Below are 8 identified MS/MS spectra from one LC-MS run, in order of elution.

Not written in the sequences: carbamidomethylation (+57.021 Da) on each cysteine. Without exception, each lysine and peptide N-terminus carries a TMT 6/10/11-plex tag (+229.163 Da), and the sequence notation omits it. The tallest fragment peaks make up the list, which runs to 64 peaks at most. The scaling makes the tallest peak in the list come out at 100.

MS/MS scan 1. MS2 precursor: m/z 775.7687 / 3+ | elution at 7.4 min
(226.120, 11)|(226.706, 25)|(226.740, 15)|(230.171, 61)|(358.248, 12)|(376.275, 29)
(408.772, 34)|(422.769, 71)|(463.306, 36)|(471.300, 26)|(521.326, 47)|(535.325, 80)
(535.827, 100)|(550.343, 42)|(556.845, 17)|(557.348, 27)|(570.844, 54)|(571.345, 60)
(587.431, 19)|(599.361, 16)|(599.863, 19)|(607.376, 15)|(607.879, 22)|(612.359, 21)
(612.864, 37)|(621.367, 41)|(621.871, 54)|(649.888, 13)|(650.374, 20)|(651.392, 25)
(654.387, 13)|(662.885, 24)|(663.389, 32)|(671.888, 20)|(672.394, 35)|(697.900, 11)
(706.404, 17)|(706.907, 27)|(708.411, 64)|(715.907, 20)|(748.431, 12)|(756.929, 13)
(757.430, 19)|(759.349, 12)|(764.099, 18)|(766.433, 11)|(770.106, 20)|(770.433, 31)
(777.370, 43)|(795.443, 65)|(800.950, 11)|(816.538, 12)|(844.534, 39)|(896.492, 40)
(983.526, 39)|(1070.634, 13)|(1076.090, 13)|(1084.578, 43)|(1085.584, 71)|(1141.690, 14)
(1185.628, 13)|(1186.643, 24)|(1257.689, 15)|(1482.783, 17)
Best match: KQEPQATTSTSGTSSK
Confidence: 90%
Competing matches: none found
Monoisotopic mass: 2324.2792 Da
Annotated peaks: 226.120 (internal PQ) | 230.171 (intact tag) | 358.248 (b(2)++) | 376.275 (y(1)) | 422.769 (b(3)++) | 463.306 (y(2)) | 471.300 (b(4)++) | 535.325 (b(5)++) | 535.827 (b(5)++ isotope) | 550.343 (y(3)) | 570.844 (b(6)++) | 571.345 (b(6)++ isotope) | 587.431 (b(1)) | 612.359 (b(7)-H2O++) | 612.864 (b(7)-NH3++) | 621.367 (b(7)++) | 621.871 (b(7)++ isotope) | 651.392 (y(4)) | 662.885 (b(8)-H2O++) | 663.389 (b(8)-H2O++ isotope) | 671.888 (b(8)++) | 706.404 (b(9)-H2O++) | 706.907 (b(9)-H2O++ isotope) | 708.411 (y(5)) | 756.929 (b(10)-H2O++) | 757.430 (b(10)-NH3++) | 795.443 (y(6)) | 816.538 (a(3)) | 844.534 (b(3)) | 896.492 (y(7)) | 983.526 (y(8)) | 1084.578 (y(9)) | 1185.628 (y(10))

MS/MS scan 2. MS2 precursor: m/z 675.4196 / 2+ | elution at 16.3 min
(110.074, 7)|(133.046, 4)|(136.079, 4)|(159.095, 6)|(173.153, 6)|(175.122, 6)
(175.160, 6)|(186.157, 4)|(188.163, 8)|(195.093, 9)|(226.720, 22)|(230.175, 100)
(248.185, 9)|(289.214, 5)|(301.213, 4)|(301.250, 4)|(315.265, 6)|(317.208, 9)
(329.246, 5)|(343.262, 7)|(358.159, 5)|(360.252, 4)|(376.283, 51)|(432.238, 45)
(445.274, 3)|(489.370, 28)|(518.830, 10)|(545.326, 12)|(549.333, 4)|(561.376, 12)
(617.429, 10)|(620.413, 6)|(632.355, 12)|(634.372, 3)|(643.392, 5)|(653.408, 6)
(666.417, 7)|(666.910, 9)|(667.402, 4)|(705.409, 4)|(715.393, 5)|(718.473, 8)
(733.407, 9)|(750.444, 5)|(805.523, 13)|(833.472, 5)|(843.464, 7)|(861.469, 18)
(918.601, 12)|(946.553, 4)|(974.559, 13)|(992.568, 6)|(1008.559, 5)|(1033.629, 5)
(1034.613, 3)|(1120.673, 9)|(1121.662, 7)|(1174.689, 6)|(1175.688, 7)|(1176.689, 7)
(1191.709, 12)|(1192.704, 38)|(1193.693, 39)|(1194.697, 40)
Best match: SDLSTQLK
Confidence: 99%
Competing matches: none found
Monoisotopic mass: 1348.7968 Da
Annotated peaks: 230.175 (intact tag) | 289.214 (a(1)) | 317.208 (b(1)) | 376.283 (y(1)) | 432.238 (b(2)) | 489.370 (y(2)) | 545.326 (b(3)) | 617.429 (y(3)) | 632.355 (b(4)) | 666.417 (prec-H2O++) | 666.910 (prec-NH3++) | 667.402 (prec-NH3++ isotope) | 705.409 (a(5)) | 715.393 (b(5)-H2O) | 718.473 (y(4)) | 733.407 (b(5)) | 805.523 (y(5)) | 833.472 (a(6)) | 843.464 (b(6)-H2O) | 861.469 (b(6)) | 918.601 (y(6)) | 946.553 (a(7)) | 974.559 (b(7)) | 1033.629 (y(7))

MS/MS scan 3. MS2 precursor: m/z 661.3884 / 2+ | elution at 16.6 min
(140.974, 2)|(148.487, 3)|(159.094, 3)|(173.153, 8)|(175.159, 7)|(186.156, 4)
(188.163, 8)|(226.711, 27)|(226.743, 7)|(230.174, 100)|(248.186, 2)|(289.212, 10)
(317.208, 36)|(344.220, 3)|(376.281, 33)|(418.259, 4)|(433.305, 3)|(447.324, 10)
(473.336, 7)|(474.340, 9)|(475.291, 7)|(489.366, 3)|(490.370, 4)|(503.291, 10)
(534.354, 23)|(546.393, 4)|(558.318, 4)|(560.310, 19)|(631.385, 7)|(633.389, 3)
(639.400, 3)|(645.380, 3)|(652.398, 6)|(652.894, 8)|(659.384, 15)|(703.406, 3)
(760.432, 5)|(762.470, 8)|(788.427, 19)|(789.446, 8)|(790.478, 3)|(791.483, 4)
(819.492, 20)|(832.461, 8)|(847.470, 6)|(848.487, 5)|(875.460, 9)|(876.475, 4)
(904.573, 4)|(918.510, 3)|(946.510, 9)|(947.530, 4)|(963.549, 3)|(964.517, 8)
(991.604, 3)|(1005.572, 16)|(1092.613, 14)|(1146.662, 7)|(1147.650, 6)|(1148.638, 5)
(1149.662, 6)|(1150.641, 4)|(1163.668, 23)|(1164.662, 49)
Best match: SWGVESAK
Confidence: 99%
Competing matches: none found
Monoisotopic mass: 1320.7443 Da
Annotated peaks: 159.094 (imm(W)) | 230.174 (intact tag) | 289.212 (a(1)) | 317.208 (b(1)) | 376.281 (y(1)) | 447.324 (y(2)) | 475.291 (a(2)) | 503.291 (b(2)) | 534.354 (y(3)) | 560.310 (b(3)) | 631.385 (a(4)) | 645.380 (y(4)-H2O) | 659.384 (b(4)) | 760.432 (a(5)) | 762.470 (y(5)) | 788.427 (b(5)) | 819.492 (y(6)) | 847.470 (a(6)) | 848.487 (a(6) isotope) | 875.460 (b(6)) | 876.475 (b(6) isotope) | 1005.572 (y(7))

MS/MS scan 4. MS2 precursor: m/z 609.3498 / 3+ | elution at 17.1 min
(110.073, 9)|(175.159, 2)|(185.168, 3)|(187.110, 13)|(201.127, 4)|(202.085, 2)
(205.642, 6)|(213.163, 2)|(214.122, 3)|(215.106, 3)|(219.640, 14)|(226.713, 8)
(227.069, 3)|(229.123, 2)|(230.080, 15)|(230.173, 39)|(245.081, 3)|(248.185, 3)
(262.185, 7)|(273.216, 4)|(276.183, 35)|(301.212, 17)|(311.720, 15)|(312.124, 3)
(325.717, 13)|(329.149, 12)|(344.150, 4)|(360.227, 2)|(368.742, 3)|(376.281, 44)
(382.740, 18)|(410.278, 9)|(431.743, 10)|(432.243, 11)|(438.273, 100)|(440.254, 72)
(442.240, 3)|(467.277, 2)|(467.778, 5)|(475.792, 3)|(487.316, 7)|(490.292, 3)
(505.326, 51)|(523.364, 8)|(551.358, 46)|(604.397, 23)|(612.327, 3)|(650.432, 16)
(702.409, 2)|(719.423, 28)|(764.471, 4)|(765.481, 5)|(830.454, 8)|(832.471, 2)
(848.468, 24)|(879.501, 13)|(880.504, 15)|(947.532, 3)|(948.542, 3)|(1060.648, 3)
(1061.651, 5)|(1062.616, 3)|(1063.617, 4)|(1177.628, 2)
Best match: AHLVNDVEDVEK
Confidence: 99%
Competing matches: none found
Monoisotopic mass: 1824.9987 Da
Annotated peaks: 110.073 (imm(H)) | 185.168 (internal LV-CO) | 187.110 (internal DV-CO) | 201.127 (internal VE-CO) | 202.085 (internal ND-CO) | 213.163 (internal LV) | 214.122 (internal VN) | 215.106 (internal DV) | 219.640 (b(2)++) | 227.069 (internal ED-H2O) | 229.123 (internal VE) | 230.080 (internal ND) | 230.173 (intact tag) | 245.081 (internal ED) | 273.216 (a(1)) | 276.183 (b(3)++) | 301.212 (b(1)) | 325.717 (b(4)++) | 329.149 (internal VND) | 344.150 (internal DVE) | 376.281 (y(1)) | 382.740 (b(5)++) | 410.278 (a(2)) | 431.743 (b(6)-NH3++) | 438.273 (b(2)) | 440.254 (b(6)++) | 442.240 (internal LVND) | 487.316 (y(2)-H2O) | 505.326 (y(2)) | 523.364 (a(3)) | 551.358 (b(3)) | 604.397 (y(3)) | 650.432 (b(4)) | 719.423 (y(4)) | 764.471 (b(5)) | 830.454 (y(5)-H2O) | 848.468 (y(5)) | 879.501 (b(6)) | 947.532 (y(6))

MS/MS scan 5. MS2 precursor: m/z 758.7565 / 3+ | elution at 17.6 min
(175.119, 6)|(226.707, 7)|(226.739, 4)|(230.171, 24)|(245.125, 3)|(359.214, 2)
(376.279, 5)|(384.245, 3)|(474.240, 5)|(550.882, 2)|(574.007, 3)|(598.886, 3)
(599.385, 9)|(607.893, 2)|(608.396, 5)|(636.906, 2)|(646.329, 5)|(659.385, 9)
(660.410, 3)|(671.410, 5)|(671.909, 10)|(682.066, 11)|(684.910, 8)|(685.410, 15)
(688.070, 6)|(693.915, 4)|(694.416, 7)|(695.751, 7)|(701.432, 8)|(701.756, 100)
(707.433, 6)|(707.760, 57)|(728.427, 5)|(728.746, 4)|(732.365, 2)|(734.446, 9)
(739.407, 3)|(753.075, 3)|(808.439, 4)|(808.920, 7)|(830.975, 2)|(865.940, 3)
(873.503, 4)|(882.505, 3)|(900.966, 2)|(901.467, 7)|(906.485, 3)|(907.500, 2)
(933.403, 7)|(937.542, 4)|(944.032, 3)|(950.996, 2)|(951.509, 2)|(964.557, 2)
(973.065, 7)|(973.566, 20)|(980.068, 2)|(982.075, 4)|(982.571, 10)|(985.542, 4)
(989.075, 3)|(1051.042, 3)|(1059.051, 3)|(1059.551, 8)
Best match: EDGEASDKPLDNAVLSR
Confidence: 90%
Competing matches: none found
Monoisotopic mass: 2273.1905 Da
Annotated peaks: 175.119 (y(1)) | 230.171 (intact tag) | 245.125 (y(2)-NH3) | 359.214 (b(1)) | 474.240 (b(2)) | 659.385 (y(6)) | 671.410 (y(10)++) | 900.966 (b(13)++) | 933.403 (b(7))

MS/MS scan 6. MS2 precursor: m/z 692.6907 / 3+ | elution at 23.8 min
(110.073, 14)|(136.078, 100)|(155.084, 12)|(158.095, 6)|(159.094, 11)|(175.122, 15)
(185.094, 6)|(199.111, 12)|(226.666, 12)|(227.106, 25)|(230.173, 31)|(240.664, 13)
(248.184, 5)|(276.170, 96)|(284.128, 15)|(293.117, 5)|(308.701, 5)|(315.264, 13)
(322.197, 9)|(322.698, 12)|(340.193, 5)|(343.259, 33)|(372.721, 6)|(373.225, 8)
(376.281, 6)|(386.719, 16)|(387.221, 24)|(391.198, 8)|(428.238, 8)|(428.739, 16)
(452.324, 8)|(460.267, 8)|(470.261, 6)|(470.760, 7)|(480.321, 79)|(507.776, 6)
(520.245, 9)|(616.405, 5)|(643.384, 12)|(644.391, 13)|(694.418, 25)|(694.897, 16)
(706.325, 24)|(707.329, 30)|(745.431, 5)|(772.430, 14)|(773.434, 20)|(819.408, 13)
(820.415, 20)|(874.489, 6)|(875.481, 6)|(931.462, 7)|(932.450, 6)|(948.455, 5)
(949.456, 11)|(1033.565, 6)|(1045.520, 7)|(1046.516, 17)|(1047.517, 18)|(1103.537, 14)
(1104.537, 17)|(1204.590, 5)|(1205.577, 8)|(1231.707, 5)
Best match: IHYETTGPEIWEDTR
Confidence: 99%
Competing matches: none found
Monoisotopic mass: 2075.0163 Da
Annotated peaks: 110.073 (imm(H)) | 136.078 (imm(Y)) | 155.084 (internal GP) | 158.095 (y(1)-NH3) | 159.094 (imm(W)) | 175.122 (y(1)) | 199.111 (internal PE-CO) | 227.106 (internal PE) | 230.173 (intact tag) | 240.664 (b(2)++) | 276.170 (y(2)) | 284.128 (internal GPE) | 293.117 (internal YE) | 315.264 (a(1)) | 322.197 (b(3)++) | 340.193 (internal PEI) | 343.259 (b(1)) | 386.719 (b(4)++) | 391.198 (y(3)) | 428.238 (b(5)-H2O++) | 452.324 (a(2)) | 480.321 (b(2)) | 520.245 (y(4)) | 643.384 (b(3)) | 706.325 (y(5)) | 772.430 (b(4)) | 819.408 (y(6)) | 948.455 (y(7)) | 1045.520 (y(8))

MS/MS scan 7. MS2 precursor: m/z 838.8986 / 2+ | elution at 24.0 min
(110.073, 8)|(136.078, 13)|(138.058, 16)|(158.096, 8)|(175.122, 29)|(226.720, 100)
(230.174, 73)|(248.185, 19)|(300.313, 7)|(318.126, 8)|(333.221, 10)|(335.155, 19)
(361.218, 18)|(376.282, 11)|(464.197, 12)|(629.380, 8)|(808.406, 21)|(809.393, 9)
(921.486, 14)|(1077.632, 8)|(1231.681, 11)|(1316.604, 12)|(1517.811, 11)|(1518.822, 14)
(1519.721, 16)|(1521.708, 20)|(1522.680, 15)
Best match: MFNGELYEECR
Confidence: 99%
Competing matches: none found
Monoisotopic mass: 1675.7537 Da
Annotated peaks: 136.078 (imm(Y)) | 158.096 (y(1)-NH3) | 175.122 (y(1)) | 230.174 (intact tag) | 318.126 (y(2)-NH3) | 333.221 (a(1)) | 335.155 (y(2)) | 361.218 (b(1)) | 464.197 (y(3)) | 808.406 (b(5)) | 921.486 (b(6)) | 1316.604 (y(10))

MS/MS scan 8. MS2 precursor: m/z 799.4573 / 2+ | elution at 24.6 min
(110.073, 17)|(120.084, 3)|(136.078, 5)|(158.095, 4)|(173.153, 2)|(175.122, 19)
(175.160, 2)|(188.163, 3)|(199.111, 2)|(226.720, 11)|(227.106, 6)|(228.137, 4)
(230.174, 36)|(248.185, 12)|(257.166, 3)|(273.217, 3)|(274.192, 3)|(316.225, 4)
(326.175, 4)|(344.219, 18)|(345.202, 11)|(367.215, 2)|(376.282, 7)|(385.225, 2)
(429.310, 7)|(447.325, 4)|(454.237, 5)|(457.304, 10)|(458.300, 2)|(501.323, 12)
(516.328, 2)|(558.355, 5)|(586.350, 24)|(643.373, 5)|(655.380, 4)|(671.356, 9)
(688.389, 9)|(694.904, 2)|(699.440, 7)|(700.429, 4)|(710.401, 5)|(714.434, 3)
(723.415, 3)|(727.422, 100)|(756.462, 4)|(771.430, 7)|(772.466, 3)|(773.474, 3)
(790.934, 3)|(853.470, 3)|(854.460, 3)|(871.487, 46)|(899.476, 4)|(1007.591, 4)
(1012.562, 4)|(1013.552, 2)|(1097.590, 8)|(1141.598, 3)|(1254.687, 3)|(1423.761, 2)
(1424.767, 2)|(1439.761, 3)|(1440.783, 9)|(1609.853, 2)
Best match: NLEIGDPEVQVR
Confidence: 99%
Competing matches: none found
Monoisotopic mass: 1596.8674 Da
Annotated peaks: 158.095 (y(1)-NH3) | 175.122 (y(1)) | 199.111 (internal PE-CO) | 227.106 (internal PE) | 228.137 (internal VQ) | 230.174 (intact tag) | 257.166 (y(2)-NH3) | 274.192 (y(2)) | 316.225 (a(1)) | 326.175 (internal PEV) | 344.219 (b(1)) | 385.225 (y(3)-NH3) | 429.310 (a(2)) | 454.237 (internal PEVQ) | 457.304 (b(2)) | 458.300 (b(2) isotope) | 501.323 (y(4)) | 558.355 (a(3)) | 586.350 (b(3)) | 699.440 (b(4)) | 710.401 (y(6)-NH3) | 727.422 (y(6)) | 756.462 (b(5)) | 790.934 (prec-NH3++) | 853.470 (b(6)-H2O) | 854.460 (b(6)-NH3) | 871.487 (b(6)) | 899.476 (y(8)) | 1012.562 (y(9)) | 1013.552 (y(9) isotope) | 1097.590 (b(8)) | 1141.598 (y(10)) | 1254.687 (y(11))

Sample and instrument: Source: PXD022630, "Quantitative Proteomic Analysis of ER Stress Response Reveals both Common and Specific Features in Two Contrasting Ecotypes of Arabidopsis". The sample was obtained from Arabidopsis thaliana. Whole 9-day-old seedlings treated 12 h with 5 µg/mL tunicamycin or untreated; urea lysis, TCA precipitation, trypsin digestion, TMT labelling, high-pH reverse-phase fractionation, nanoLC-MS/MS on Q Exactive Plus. Conditions of this sample: material: whole seedlings. enzyme=trypsin. Spectra were acquired by HCD fragmentation.